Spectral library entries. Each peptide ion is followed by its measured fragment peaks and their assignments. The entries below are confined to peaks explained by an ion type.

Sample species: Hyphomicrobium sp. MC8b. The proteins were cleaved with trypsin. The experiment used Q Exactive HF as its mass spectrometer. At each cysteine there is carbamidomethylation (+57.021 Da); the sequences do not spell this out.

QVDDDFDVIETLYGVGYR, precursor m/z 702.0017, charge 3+
158.092; 0.150 [y1-NH3]
175.119; 0.374 [y1]
185.165; 0.106 [internal VI-CO]
187.145; 0.121 [internal TL-CO]
193.098; 0.107 [internal YG-CO]
200.139; 0.112 [a2]
203.066; 0.019 [internal DD-CO]
210.124; 0.022 [b2-H2O]
211.107; 0.083 [b2-NH3]
213.087; 0.127 [internal ET-H2O]
213.160; 0.056 [internal VI]
214.117; 0.021 [internal GVG]
215.138; 0.086 [internal TL]
221.091; 0.094 [internal YG]
228.134; 0.130 [b2]
231.061; 0.097 [internal DD]
231.098; 0.042 [internal ET]
235.108; 0.042 [internal DF-CO]
243.134; 0.099 [internal IE]
263.102; 0.082 [internal DF]
321.155; 0.065 [y2-NH3]
325.151; 0.025 [b3-H2O]
326.134; 0.059 [b3-NH3]
334.175; 0.022 [internal LYG]
338.180; 0.086 [y2]
343.161; 0.069 [b3]
346.087; 0.138 [internal DDD]
377.180; 0.024 [internal YGVG]
378.129; 0.085 [internal DDF]
378.178; 0.135 [y3-NH3]
395.204; 0.209 [y3]
440.178; 0.067 [b4-H2O]
441.168; 0.076 [b4-NH3]
458.187; 0.024 [b4]
493.156; 0.104 [internal DDDF]
494.274; 0.125 [y4]
534.269; 0.066 [y5-NH3]
551.293; 0.711 [y5]
555.203; 0.080 [b5-H2O]
556.190; 0.174 [b5-NH3]
573.213; 0.074 [b5]
697.334; 0.076 [y6-NH3]
714.357; 1.000 [y6]
720.278; 0.050 [b6]
817.301; 0.328 [b7-H2O]
818.292; 0.156 [b7-NH3]
827.441; 0.220 [y7]
835.307; 0.277 [b7]
916.362; 0.160 [b8-H2O]
928.487; 0.385 [y8]
934.380; 0.199 [b8]
1029.452; 0.057 [b9-H2O]
1039.518; 0.123 [y9-H2O]
1047.464; 0.019 [b9]
1057.527; 0.294 [y9]
1152.598; 0.054 [y10-H2O]
1170.621; 0.090 [y10]
Conf.: high, 99%